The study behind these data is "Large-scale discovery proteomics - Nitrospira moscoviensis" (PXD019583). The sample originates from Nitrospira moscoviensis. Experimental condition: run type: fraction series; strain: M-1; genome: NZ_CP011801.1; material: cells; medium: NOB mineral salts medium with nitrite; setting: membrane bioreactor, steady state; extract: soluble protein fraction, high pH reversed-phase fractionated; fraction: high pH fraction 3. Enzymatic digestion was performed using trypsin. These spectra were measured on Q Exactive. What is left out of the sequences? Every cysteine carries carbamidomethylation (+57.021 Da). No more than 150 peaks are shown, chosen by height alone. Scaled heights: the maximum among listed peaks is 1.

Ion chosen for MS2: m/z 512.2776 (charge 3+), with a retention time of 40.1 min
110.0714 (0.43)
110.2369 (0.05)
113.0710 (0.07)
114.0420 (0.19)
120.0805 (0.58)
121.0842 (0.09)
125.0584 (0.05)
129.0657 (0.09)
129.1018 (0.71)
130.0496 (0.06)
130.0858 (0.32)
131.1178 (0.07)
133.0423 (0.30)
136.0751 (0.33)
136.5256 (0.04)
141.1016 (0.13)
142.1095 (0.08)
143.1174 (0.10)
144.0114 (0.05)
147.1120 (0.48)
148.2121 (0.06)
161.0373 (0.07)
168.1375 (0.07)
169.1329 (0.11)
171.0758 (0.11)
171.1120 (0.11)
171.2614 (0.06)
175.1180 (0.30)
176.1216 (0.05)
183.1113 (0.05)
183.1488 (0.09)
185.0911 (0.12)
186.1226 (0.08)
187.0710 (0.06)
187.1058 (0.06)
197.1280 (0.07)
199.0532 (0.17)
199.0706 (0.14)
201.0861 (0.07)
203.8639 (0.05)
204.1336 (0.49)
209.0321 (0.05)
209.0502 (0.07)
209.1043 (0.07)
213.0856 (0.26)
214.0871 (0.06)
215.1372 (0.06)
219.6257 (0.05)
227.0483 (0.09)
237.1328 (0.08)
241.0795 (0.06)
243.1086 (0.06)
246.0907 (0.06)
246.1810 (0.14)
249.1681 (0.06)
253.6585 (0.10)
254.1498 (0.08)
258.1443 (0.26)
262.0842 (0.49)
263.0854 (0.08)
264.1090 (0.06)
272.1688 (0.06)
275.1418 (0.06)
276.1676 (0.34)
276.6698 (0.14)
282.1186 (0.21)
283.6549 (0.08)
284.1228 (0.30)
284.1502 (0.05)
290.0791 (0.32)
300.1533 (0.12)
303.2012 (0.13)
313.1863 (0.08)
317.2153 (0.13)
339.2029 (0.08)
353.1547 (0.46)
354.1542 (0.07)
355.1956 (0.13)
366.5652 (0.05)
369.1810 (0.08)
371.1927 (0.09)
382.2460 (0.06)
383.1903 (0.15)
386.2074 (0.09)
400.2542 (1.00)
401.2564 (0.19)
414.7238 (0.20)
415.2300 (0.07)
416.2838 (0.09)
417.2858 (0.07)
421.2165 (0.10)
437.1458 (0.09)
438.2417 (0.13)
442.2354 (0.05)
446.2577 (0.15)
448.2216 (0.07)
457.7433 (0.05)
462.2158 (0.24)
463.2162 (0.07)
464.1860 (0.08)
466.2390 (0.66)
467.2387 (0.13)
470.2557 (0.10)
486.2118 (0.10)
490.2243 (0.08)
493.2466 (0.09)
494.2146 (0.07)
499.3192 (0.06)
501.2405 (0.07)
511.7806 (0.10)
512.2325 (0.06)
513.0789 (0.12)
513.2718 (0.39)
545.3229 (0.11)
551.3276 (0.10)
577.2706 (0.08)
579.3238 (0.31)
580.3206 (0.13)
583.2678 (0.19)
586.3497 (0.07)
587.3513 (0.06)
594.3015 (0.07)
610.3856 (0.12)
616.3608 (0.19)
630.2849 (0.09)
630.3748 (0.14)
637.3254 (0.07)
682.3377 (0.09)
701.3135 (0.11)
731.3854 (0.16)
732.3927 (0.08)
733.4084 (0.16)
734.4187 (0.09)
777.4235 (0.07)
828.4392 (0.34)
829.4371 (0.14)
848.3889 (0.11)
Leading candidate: SGHALLQPDAVEAVK
Certainty: high
Modifications: none | Monoisotopic mass: 1533.8151 Da | Explained intensity: 34% | Bond coverage: 12 of 14 | Protein's organism: Nitrospira moscoviensis
Peaks accounted for:
ion	m/z
immonium H	110.0714
y1-H2O+	129.1018
y1-NH3+	130.0858
y1+	147.1120
y2+	246.1810
b3-H2O+	264.1090
b3+	282.1186
int PDA	284.1228
int AVE	300.1533
y3+	317.2153
int LQP	339.2029
b4+	353.1547
int AVEA	371.1927
int PDAV	383.1903
y8++	414.7238
a5+	438.2417
y4+	446.2577
b5-H2O+	448.2216
b5+	466.2390
b5+ M+1	467.2387
int PDAVE	512.2325
y5+	545.3229
a6+	551.3276
b6+	579.3238
int PDAVEA	583.2678
y6+	616.3608
y7+	731.3854
y7+ M+1	732.3927
y8+	828.4392
y8+ M+1	829.4371
Further peaks fit a co-eluting peptide: TAVKPILLAEDNPR (3+), giving y1+ 175.1180, y2+ 272.1688, b4+ 400.2542, y4+ 501.2405, b6+ 610.3856, y6+ 701.3135